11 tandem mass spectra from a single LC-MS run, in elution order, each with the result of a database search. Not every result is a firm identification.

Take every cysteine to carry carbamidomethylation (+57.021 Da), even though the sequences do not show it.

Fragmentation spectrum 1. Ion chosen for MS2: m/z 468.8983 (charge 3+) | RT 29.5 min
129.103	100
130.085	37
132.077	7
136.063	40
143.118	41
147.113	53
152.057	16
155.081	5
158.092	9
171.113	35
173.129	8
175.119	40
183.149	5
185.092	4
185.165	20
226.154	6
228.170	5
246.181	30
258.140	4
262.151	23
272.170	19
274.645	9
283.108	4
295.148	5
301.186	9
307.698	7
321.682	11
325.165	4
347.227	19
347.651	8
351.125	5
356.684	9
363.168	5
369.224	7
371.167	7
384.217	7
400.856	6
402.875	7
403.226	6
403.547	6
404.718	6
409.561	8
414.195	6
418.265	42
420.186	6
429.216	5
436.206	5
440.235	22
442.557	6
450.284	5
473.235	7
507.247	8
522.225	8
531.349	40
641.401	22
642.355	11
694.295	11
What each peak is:
147.113: y(1) +K
246.181: y(2) +V
347.227: y(3) +T
418.265: y(4) +A
531.349: y(5) +L
129.103: b(2)^2 +KK
130.085: y(1)-17
228.170: y(2)-18
Candidate peptides:
#1 KKES(ph)SSM(ox)LATVK 0.35
#2 KKESS(ph)SM(ox)LATVK 0.35
#3 KKESSS(ph)M(ox)LATVK 0.30

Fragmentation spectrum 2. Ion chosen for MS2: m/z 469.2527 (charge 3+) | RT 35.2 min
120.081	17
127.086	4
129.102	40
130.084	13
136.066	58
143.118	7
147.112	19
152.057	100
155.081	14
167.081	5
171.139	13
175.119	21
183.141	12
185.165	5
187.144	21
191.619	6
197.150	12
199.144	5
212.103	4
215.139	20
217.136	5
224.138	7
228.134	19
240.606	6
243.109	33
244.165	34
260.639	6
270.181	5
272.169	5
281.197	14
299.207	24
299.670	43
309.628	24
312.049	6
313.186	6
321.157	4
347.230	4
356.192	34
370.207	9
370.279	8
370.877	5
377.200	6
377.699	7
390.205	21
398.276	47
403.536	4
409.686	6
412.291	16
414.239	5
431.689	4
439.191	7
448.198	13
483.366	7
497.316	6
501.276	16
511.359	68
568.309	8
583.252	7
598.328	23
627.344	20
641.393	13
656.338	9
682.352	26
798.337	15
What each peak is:
147.112: y(1) +K
244.165: y(2) +P
583.252: y(5) +ATS(ph)
798.337: y(8) +GGT
448.198: y(9)^2 +P
299.207: b(3) +KAV
398.276: b(4) +V
511.359: b(5) +L
129.102: y(1)-18
130.084: y(1)-17
313.186: y(3)-98
439.191: y(9)-18^2
281.197: b(3)-18
370.279: a(4)
483.366: a(5)
212.103: PGG internal
270.181: AVV internal
Candidate peptides:
#1 KAVVLPGGTATS(ph)PK 0.90
#2 KAVVLPGGTAT(ph)SPK 0.05
Intensity explained: 31% | Order taken from the database: K1-V3, G7-T9, A10-S12

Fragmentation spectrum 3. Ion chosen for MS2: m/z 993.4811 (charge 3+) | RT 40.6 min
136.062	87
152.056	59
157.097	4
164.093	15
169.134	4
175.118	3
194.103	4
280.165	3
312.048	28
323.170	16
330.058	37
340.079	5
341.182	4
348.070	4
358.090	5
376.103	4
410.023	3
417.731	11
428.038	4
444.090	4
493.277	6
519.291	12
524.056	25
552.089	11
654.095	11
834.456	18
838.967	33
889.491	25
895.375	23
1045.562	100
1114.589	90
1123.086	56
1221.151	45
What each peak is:
175.118: y(1) +R
834.456: y(7)
417.731: y(7)^2
838.967: y(15)^2
889.491: y(16)^2 +T
1045.562: y(19)^2 +PSQ
157.097: b(2) +VG
341.182: b(4)-98
323.170: PQP internal
Candidate peptides:
#1 VGTT(ph)PVSS(ph)PSQTPRPQPGPIPPHTQVR 0.50
#2 VGT(ph)TPVSS(ph)PSQTPRPQPGPIPPHTQVR 0.15
#3 VGTT(ph)PVS(ph)SPSQTPRPQPGPIPPHTQVR 0.10
#4 VGTTPVS(ph)S(ph)PSQTPRPQPGPIPPHTQVR 0.05

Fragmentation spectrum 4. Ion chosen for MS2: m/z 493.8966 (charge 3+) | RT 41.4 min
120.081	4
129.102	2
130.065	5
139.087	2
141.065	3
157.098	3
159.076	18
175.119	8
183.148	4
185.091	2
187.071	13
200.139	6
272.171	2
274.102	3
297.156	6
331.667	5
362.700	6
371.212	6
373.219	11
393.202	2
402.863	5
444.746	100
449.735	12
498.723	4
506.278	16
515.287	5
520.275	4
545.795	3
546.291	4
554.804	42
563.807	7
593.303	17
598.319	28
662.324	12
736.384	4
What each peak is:
175.119: y(1) +R
373.219: y(3) +PT
498.723: y(7)^2
402.863: y(9)^3 +PI
187.071: b(2) +DA
274.102: b(3) +S
449.735: y(7)-98^2
506.278: y(8)-98^2
554.804: y(9)-98^2
598.319: y(10)-98^2
159.076: a(2)
157.098: SP-28 internal
185.091: SP internal
Candidate peptides:
#1 DASPINRWS(ph)PTR 0.98
Intensity explained: 44% | Order taken from the database: D1-A2, P4-I5, N6-S9, P10-T11

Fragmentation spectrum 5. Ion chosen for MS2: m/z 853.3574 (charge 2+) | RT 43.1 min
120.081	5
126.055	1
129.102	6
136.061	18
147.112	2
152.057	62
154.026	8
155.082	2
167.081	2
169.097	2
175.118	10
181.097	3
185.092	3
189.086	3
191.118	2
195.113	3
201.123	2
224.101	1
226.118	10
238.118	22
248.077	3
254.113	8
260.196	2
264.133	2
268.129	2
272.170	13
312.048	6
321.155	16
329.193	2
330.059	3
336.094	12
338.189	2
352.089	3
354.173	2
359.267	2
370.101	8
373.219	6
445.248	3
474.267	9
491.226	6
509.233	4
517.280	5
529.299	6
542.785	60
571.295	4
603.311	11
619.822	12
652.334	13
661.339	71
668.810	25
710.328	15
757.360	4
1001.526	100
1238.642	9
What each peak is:
175.118: y(1) +R
272.170: y(2) +P
373.219: y(3) +T
474.267: y(4) +T
603.311: y(5) +E
1001.526: y(9)
668.810: y(12)^2 +PGT(ph)
189.086: b(2) +ST
370.101: b(3) +T(ph)
542.785: y(10)-98^2
571.295: y(11)-98^2
1238.642: y(12)-98
619.822: y(12)-98^2
710.328: y(13)-98^2
352.089: b(3)-18
155.082: PG internal
167.081: PS-18 internal
185.092: PS internal
336.094: T(ph)PG internal
Candidate peptides:
#1 STT(ph)PGT(ph)PSTIETTPR 0.98
Intensity explained: 50% | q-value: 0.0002 | Order taken from the database: S1-T2, P4-T6, P7-I10

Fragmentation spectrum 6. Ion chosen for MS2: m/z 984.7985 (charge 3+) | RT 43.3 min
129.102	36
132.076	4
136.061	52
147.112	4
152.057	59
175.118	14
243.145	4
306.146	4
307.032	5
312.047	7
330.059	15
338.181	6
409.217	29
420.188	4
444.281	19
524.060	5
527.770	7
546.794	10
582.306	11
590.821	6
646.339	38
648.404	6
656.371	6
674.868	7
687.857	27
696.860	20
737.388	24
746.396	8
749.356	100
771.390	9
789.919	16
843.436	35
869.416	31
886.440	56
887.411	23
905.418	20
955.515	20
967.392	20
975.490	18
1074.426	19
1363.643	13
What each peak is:
175.118: y(1) +R
338.181: y(2) +Y
409.217: y(3) +A
749.356: y(6) +PQD
1074.426: y(9) +ASS(ph)
243.145: b(2) +KN
656.371: b(6)
771.390: b(7) +D
955.515: b(9) +AL
546.794: b(10)^2 +H
582.306: b(11)^2 +A
646.339: b(12)^2 +Q
696.860: b(13)^2 +T
746.396: b(14)^2 +V
789.919: b(15)^2 +S
975.490: b(19)^2
905.418: y(8)-98
687.857: b(13)-18^2
737.388: b(14)-18^2
Candidate peptides:
#1 KNQTALDALHAQTVSQTAASS(ph)PQDAYR 0.90
#2 KNQTALDALHAQTVSQTAAS(ph)SPQDAYR 0.10
Intensity explained: 49% | Order taken from the database: K1-N2, Q3-L6, A8-L9, Q16-A18, S20-S21, P22-D24

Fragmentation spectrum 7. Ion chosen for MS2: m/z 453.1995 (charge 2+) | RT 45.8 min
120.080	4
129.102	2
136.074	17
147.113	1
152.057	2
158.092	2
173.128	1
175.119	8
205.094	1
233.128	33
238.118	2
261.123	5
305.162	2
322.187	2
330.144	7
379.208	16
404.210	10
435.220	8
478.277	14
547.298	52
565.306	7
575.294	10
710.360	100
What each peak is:
175.119: y(1) +R
322.187: y(2) +F
379.208: y(3) +G
478.277: y(4) +V
261.123: b(2) +PY
158.092: y(1)-17
305.162: y(2)-17
547.298: y(5)-98
710.360: y(6)-98
330.144: b(3)-98
233.128: a(2)
404.210: precursor-98^2
205.094: GF internal
120.080: F immonium
136.074: Y immonium
Candidate peptides:
#1 PYS(ph)VGFR 0.99
Intensity explained: 89% | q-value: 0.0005 | Order taken from the database: P1-Y2

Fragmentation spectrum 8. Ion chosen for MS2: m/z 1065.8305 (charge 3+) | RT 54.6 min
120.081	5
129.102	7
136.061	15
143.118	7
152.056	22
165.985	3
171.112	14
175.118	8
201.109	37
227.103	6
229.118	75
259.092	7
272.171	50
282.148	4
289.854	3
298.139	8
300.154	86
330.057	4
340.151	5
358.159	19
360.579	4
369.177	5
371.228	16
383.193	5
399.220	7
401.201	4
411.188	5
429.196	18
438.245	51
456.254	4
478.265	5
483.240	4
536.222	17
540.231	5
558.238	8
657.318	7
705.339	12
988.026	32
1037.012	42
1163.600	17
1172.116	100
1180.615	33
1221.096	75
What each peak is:
175.118: y(1) +R
272.171: y(2) +P
536.222: y(4) +PS(ph)
229.118: b(2) +VE
300.154: b(3) +A
399.220: b(4) +V
438.245: y(4)-98
705.339: y(13)-98^2
1037.012: y(20)-98^2
1221.096: y(24)-98^2
282.148: b(3)-18
371.228: a(4)
143.118: AV-28 internal
171.112: AV internal
227.103: EP internal
259.092: EE internal
298.139: PEA internal
340.151: VEE-18 internal
358.159: VEE internal
369.177: PEAA internal
429.196: EAVE internal
Candidate peptides:
#1 VEAVEEPEAAPILGPGEPGPQAPSRT(ph)PS(ph)PR 0.70
#2 VEAVEEPEAAPILGPGEPGPQAPS(ph)RTPS(ph)PR 0.15

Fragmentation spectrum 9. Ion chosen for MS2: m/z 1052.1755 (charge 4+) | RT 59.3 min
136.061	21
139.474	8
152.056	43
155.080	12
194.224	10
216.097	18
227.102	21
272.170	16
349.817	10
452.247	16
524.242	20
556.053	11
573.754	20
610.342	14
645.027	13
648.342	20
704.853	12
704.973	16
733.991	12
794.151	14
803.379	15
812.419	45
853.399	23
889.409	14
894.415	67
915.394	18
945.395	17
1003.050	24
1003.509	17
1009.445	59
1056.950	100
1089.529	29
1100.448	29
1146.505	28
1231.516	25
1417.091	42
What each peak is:
272.170: y(2) +PR
648.342: y(5) +YVN
894.415: y(7) +MD
1009.445: y(8) +D
1146.505: y(9) +H
573.754: y(9)^2
915.394: y(16)^2
1056.950: y(19)^2 +PAD
704.973: y(19)^3
216.097: b(2) +SQ
227.102: PE internal
Candidate peptides:
#1 SQS(ph)ASVESIPEVLEECTS(ph)PADHSDSASVHDMDYVNPR 0.15
#2 SQSAS(ph)VESIPEVLEECTS(ph)PADHSDSASVHDMDYVNPR 0.10
#3 SQSASVES(ph)IPEVLEECTS(ph)PADHSDSASVHDMDYVNPR 0.10
#4 SQSASVESIPEVLEECT(ph)S(ph)PADHSDSASVHDMDYVNPR 0.05

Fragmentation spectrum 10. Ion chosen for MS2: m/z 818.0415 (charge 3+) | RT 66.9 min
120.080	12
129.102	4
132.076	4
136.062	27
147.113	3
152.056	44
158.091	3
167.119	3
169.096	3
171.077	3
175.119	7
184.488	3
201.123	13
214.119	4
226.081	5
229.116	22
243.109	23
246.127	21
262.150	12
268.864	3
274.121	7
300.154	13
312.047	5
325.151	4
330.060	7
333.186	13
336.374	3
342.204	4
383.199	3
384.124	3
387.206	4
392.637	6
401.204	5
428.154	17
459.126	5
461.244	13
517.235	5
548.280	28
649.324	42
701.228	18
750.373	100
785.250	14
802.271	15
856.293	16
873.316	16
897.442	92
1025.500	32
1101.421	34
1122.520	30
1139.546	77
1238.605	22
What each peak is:
175.119: y(1) +R
262.150: y(2) +S
333.186: y(3) +A
461.244: y(4) +Q
548.280: y(5) +S
649.324: y(6) +T
750.373: y(7) +T
897.442: y(8) +F
1025.500: y(9) +Q
1139.546: y(10) +N
1238.605: y(11) +V
459.126: b(3) +NTY(ph)
701.228: b(5) +NQ
802.271: b(6) +T
873.316: b(7) +A
1101.421: b(9) +LD
158.091: y(1)-17
1122.520: y(10)-17
785.250: b(6)-17
856.293: b(7)-17
201.123: LD-28 internal
214.119: VN internal
229.116: LD internal
243.109: NQ internal
300.154: ALD internal
342.204: LDI internal
401.204: TALD internal
120.080: F immonium
Candidate peptides:
#1 NTY(ph)NQTALDIVNQFTTSQASR 0.98
Intensity explained: 79% | Order taken from the database: N1-Y3, N4-Q5, L8-D9

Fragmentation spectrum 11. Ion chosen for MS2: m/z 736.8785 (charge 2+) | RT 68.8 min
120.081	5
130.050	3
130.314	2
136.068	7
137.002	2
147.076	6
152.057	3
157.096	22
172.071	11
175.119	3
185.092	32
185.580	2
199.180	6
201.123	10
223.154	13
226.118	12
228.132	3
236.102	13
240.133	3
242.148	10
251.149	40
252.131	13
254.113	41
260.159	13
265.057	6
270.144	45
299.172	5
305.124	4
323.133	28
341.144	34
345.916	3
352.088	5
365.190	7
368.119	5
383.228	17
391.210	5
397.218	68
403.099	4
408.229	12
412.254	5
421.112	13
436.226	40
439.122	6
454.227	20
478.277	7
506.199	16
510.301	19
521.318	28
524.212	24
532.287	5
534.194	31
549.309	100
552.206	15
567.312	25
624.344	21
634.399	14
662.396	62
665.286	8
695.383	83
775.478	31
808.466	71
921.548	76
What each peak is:
147.076: y(1) +Q
260.159: y(2) +L
397.218: y(3) +H
510.301: y(4) +L
624.344: y(5) +N
695.383: y(6) +A
808.466: y(7) +I
921.548: y(8) +L
185.092: b(2) +SP
352.088: b(3) +S(ph)
439.122: b(4) +S
552.206: b(5) +L
665.286: b(6) +L
130.050: y(1)-17
242.148: y(2)-18
254.113: b(3)-98
341.144: b(4)-98
421.112: b(4)-18
454.227: b(5)-98
534.194: b(5)-18
567.312: b(6)-98
157.096: a(2)
524.212: a(5)
201.123: SL internal
223.154: LH-28 internal
228.132: NL internal
251.149: LH internal
265.057: PS(ph) internal
299.172: IAN internal
365.190: NLH internal
368.119: S(ph)SL internal
412.254: LIAN internal
436.226: ANLH internal
478.277: NLHL internal
Candidate peptides:
#1 SPS(ph)SLLIANLHLQ 0.70
#2 S(ph)PSSLLIANLHLQ 0.25

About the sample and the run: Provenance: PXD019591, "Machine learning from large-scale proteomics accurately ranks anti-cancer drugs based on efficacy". Sample organism: Homo sapiens. Experimental condition: material: cancer cell line. The peptides come from proteins digested with trypsin. Instrument = Q Exactive Plus.